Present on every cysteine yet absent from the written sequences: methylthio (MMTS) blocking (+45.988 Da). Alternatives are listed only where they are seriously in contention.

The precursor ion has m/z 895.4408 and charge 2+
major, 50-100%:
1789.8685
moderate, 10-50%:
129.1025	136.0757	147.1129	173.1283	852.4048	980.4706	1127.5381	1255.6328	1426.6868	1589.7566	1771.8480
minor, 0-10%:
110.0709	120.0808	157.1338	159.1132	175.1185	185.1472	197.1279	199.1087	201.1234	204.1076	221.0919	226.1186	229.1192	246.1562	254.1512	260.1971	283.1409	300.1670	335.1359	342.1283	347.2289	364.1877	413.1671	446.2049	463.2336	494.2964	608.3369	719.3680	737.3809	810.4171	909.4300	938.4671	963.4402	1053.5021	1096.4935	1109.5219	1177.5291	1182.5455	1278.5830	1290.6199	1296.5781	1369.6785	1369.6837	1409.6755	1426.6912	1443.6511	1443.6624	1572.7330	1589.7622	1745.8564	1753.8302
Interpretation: SIYGNKFQDENFSLK (99%)
Modified residues: none | Precursor error: -0.7 ppm | Matched intensity: 75% | Bond coverage: 13 of 14 | From protein: Peptidyl-prolyl cis-trans isomerase (CYPA, A0AAD8FV36) | Location: 77-91 | Precursor neutral mass: 1788.867 Da
Annotation: 120.0808: Imm-F | 129.1025: y1-H2O | 136.0757: Imm-Y | 147.1129: y1 | 173.1283: a2 | 201.1234: b2 | 221.0919: int. YG | 260.1971: y2 | 300.1670: int. GNK | 335.1359: int. YGN | 347.2289: y3 | 364.1877: b3 | 463.2336: int. YGNK | 494.2964: y4 | 608.3369: y5 | 719.3680: y6-H2O | 737.3809: y6 | 810.4171: b7 | 852.4048: y7 | 938.4671: b8 | 963.4402: y8-NH3 | 980.4706: y8 | 1053.5021: b9 | 1109.5219: y9-H2O | 1127.5381: y9 | 1182.5455: b10 | 1255.6328: y10 | 1278.5830: b11-H2O | 1296.5781: b11 | 1369.6785: y11 | 1409.6755: y12-NH3 | 1426.6912: y12 | 1443.6511: b12 | 1572.7330: y13-NH3 | 1589.7622: y13 | 1789.8685: p

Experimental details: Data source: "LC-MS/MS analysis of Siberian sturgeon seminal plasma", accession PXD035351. The biological source of the sample is Acipenser baerii. Conditions of this sample: material: seminal plasma; treatment: LH-RH injection. Protein cleavage by trypsin. The instrument in this experiment was Orbitrap Exploris 480.